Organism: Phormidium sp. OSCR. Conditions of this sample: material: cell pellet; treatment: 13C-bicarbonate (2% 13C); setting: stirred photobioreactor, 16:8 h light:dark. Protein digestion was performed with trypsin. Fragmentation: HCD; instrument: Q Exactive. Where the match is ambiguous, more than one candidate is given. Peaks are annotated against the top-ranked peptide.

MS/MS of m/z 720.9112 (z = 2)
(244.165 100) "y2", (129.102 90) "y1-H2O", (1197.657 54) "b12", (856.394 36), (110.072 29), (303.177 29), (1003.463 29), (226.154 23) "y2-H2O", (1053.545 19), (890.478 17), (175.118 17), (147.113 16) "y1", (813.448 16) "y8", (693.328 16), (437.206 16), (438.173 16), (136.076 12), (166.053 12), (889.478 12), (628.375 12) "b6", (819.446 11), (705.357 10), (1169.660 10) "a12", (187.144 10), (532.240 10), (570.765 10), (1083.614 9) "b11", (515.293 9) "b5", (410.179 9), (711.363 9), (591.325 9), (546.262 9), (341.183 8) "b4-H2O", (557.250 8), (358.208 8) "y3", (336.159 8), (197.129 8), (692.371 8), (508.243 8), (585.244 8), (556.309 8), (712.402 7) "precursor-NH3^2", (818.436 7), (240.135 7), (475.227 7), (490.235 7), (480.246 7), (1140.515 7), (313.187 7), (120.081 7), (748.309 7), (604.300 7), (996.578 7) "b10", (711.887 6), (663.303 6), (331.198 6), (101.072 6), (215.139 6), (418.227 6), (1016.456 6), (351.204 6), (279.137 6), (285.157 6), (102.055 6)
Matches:
* SASIRIPLTGSNPK [0.90]
Elemental formula: C62H109N19O20; Monoisotopic mass: 1439.8096 Da; Intensity explained: 41%; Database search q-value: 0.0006; Order not shown by the fragments: S1-R5, P7-G10
Probable second peptide in the scan: EEKYAITWSSPK (2+, m/z 719.87): 331.198 = y3; 418.227 = y4; 705.357 = y6; 818.436 = y7; 889.478 = y8